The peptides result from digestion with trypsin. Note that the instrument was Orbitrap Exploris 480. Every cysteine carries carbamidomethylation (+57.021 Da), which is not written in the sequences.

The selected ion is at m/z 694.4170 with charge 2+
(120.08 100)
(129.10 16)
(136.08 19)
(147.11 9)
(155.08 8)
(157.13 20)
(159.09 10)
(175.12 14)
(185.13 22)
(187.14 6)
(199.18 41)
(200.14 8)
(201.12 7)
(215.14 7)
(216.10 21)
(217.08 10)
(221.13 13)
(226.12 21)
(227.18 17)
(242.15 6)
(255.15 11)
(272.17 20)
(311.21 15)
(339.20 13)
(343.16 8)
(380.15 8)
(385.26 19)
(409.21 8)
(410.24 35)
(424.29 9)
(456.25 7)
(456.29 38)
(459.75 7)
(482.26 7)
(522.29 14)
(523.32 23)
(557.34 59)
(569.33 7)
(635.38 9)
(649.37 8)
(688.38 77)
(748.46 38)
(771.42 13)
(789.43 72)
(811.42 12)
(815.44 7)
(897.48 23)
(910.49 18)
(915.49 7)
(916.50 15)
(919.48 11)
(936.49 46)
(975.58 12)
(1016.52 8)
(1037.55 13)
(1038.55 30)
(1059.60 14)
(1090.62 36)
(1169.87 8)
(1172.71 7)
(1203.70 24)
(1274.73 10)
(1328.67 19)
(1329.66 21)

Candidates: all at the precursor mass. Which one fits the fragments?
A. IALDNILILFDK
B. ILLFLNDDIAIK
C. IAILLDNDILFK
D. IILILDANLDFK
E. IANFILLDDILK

Answer: A
Matches among the b and y ions: 10 for A, 3 for B, 6 for C, 5 for D and 4 for E.

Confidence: 99%
Peaks accounted for: 120.08 imm(F) | 129.10 y1-H2O | 147.11 y1 | 157.13 a2 | 185.13 b2 | 343.16 int(LDN) | 409.21 y3 | 522.29 y4 | 635.38 y5 | 748.46 y6 | 975.58 y8 | 1090.62 y9 | 1203.70 y10 | 1274.73 y11